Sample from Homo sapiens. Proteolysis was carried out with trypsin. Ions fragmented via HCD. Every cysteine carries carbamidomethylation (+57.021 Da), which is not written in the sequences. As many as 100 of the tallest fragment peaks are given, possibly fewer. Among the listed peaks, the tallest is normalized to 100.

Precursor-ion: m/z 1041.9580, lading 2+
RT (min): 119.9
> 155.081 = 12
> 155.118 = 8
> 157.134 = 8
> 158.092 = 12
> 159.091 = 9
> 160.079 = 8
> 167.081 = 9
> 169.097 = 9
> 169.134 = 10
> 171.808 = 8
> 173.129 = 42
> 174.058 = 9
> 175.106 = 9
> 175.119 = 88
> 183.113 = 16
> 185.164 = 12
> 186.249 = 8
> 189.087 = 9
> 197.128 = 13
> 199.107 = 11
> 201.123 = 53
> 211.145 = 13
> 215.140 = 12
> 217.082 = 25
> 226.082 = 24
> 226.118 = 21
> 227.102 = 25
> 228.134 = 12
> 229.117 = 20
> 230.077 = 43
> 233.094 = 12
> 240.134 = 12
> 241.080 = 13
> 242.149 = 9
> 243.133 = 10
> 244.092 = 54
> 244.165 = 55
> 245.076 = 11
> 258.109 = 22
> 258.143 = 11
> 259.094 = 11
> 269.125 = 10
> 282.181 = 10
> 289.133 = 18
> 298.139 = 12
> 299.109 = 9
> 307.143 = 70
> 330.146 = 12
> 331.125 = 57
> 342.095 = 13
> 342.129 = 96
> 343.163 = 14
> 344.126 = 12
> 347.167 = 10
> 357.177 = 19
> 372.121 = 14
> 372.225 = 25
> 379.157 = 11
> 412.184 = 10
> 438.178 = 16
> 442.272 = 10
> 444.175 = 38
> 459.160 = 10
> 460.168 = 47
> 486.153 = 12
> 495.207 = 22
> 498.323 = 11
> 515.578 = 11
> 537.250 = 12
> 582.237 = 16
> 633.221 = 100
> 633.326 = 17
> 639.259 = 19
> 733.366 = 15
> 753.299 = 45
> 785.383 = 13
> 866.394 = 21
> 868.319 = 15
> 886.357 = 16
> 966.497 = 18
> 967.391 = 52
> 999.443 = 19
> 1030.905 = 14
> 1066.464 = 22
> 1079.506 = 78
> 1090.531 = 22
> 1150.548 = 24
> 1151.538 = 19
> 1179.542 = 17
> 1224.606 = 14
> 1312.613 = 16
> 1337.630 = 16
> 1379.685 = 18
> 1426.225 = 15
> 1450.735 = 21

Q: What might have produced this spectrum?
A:
- [Acetyl]-MTDNELSALVVDNGSGMCK: very strong, 99%

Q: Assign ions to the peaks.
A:
m/z 174.058: b1
m/z 289.133: y2-H2O
m/z 307.143: y2
m/z 331.125: TDN internal
m/z 357.177: NEL internal
m/z 372.121: b3-H2O
m/z 438.178: y3
m/z 460.168: TDNE internal
m/z 495.207: y4
m/z 582.237: y5
m/z 633.221: b5
m/z 639.259: y6
m/z 753.299: y7
m/z 868.319: y8
m/z 886.357: b8-H2O
m/z 967.391: y9
m/z 999.443: b9-H2O
m/z 1066.464: y10
m/z 1179.542: y11
m/z 1312.613: b12-H2O
m/z 1337.630: y13

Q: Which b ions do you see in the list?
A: b1 and b5.

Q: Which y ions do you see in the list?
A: y2, y3, y4, y5, y6, y7, y8, y9, y10, y11 and y13.

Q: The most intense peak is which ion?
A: The signal at m/z 633.221 is annotated b5: the first 5 residues (MTDNE), charge 1+.